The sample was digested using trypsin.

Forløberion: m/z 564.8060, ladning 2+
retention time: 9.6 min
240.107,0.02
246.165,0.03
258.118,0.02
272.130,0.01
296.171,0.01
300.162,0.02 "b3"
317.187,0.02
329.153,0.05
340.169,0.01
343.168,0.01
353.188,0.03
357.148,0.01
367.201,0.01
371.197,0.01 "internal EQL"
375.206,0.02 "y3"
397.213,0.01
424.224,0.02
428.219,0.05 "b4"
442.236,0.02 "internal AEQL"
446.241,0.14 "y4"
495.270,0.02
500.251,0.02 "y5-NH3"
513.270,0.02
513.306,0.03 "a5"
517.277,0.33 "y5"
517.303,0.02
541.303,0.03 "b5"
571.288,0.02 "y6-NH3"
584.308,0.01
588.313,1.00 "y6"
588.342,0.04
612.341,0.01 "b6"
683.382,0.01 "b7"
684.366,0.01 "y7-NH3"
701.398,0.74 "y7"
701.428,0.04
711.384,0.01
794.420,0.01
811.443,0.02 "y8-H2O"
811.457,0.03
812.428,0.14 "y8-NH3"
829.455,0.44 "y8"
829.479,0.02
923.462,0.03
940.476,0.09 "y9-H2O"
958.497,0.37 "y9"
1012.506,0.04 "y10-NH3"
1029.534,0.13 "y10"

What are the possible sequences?
VAEQLAAAEAR - 99%